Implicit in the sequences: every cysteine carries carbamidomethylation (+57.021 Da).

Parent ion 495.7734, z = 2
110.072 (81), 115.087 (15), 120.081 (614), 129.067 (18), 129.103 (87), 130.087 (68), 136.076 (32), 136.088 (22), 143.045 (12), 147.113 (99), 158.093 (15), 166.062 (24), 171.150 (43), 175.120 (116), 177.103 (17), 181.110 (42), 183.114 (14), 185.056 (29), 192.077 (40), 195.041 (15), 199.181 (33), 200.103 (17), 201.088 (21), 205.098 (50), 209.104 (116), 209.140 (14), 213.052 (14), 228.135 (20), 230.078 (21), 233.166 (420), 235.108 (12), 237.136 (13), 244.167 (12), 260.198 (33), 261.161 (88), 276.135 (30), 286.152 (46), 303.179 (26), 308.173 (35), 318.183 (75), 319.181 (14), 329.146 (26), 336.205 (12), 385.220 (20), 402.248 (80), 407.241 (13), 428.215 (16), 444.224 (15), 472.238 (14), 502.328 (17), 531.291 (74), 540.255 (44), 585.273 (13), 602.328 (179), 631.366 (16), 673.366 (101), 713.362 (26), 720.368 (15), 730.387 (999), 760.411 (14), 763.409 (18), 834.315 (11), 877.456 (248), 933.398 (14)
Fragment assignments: y1+ +R (175.120), y2+ +Q (303.179), y3+ +V (402.248), y4+ +E (531.291), y5+ +A (602.328), y6+ +A (673.366), y7+ +G (730.387), y8+ +F (877.456), b2+ +LF (261.161), b3+ +G (318.183), y1-NH3+ (158.093), y2-NH3+ (286.152), y3-NH3+ (385.220), y7-NH3+ (713.362), a2+ (233.166), internal GA (129.067), internal FG-CO (177.103), internal GAA (200.103), internal AE (201.088), internal FG (205.098), internal VQ (228.135), internal FGA (276.135), internal GAAE (329.146), internal AEVQ (428.215), Imm-F (120.081)
Likeliest peptide: LFGAAEVQR
P(correct): 0.99
Precursor mass error: +2.8 ppm
Explained intensity: 74%
Cleavages seen: 8 of 8
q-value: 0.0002
Neutral mass: 989.532 Da
Order not fixed by the main ion series: none

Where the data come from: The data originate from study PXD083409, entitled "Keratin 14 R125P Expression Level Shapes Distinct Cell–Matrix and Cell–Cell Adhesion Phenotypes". The biological source of the sample is Homo sapiens. The sample: material: integrin adhesion complexes from keratinocytes; time: 72 h culture; extract: DTBP-crosslinked integrin adhesion complex isolation, in-gel trypsin digestion. The digest was prepared with trypsin. These spectra were measured on Q Exactive HF.